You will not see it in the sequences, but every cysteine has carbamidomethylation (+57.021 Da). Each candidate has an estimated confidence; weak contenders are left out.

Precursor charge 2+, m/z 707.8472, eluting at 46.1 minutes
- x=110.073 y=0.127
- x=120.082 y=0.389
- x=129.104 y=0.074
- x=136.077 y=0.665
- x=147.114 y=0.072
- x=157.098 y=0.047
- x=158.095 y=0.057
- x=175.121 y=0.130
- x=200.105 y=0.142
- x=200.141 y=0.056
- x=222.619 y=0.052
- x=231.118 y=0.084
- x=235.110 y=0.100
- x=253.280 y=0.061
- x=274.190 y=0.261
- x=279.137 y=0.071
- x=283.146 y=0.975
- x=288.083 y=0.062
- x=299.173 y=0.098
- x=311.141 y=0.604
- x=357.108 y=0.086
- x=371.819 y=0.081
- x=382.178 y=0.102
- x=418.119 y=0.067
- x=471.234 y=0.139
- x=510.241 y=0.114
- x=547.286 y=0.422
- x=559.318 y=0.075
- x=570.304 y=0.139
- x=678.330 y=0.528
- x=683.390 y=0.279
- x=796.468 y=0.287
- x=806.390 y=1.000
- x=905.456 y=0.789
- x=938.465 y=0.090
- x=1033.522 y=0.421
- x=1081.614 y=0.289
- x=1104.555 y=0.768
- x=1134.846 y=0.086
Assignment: YFAQVQMSGEVR, probability 99%
PTMs: none | Monoisotopic mass: 1413.6711 Da | Mass error: +6.2 ppm | Matched intensity: 75% | Protein: Calcipressin-3 (RCAN3, Q9UKA8) | Protein's organism: Homo sapiens | Neutral mass: 1413.680 Da | Order not fixed by the main ion series: Y1-F2, S8-E10
Matched peaks: 120.08: imm. F; 136.08: imm. Y; 158.10: y1-17; 175.12: y1; 200.11: internal AQ; 274.19: y2; 283.15: a2; 299.17: internal AQV; 311.14: b2; 382.18: b3; 510.24: b4; 547.29: y5; 678.33: y6; 806.39: y7; 905.46: y8; 1033.52: y9; 1104.56: y10

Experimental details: The sample material stems from Homo sapiens. The experiment used HCD for fragmentation.